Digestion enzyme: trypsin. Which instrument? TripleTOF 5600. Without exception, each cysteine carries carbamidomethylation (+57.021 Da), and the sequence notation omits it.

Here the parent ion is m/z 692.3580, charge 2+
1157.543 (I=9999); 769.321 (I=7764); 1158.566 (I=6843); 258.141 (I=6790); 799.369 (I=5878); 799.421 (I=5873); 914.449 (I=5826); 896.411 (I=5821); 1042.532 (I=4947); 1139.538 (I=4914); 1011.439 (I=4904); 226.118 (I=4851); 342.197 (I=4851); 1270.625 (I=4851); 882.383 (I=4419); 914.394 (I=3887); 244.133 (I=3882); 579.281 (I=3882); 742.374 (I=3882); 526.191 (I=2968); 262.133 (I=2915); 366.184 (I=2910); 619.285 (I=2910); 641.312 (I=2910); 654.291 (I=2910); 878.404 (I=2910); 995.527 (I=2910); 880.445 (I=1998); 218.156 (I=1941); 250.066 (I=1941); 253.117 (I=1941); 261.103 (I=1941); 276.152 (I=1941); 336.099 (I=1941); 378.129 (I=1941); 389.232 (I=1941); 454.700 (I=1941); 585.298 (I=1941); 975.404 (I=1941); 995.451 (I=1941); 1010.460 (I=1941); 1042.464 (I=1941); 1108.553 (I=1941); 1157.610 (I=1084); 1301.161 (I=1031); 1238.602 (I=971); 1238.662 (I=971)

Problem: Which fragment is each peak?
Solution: y(2) +EK 276.152, y(3) +L 389.232, y(5) +HD 641.312, y(6) +T 742.374, y(9) +KDG 1042.532, y(10) +D 1157.543, y(10)²⁺ 579.281, y(11) +I 1270.625, b(3) +LID 342.197, b(8) 880.445, b(10) +DL 1108.553, y(2)-H2O 258.141, y(8)-H2O 896.411, y(10)-H2O 1139.538

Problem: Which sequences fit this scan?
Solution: LIDKDGTHDLEK [confident, 98%]

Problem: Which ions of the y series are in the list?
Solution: y2, y3, y5, y6, y9, y10 and y11.

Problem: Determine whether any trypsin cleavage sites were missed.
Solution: 1 skipped, after K4.

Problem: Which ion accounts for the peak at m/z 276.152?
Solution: Peak m/z 276.152 -> y(2): the last 2 residues (EK), charge 1+.